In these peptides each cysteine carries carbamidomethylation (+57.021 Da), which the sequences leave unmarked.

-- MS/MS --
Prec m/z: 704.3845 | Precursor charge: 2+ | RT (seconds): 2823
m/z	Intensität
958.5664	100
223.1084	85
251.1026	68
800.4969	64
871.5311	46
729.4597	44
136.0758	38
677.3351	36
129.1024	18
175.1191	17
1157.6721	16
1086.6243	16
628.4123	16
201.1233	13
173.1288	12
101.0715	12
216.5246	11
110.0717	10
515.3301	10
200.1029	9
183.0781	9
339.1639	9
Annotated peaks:
175.12: y1
515.33: y4
628.41: y5
729.46: y6
800.50: y7
871.53: y8
958.57: y9
1086.62: y10
1157.67: y11
251.10: b2
223.11: a2
200.10: internal AQ
101.07: immonium Q
136.08: immonium Y
Proposed peptides:
1. SYAQSAATLNLLR - 0.99
Formula: C61H102N18O20
Error: +1.9 ppm
Matched intensity: 82%
Backbone bonds with an ion: 9 of 12
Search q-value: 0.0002
Order not fixed by the main ion series: S1-Y2, N10-L12

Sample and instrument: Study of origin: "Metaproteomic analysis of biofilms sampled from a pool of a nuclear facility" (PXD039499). Experimental condition: organism: biofilm bacterial community (Sphingomonas, Caulobacter, Acidovorax); material: biofilm scraped from pool wall; setting: storage pool for radioactive materials in a nuclear facility. The protease here was trypsin. Acquisition instrument: Q Exactive HF.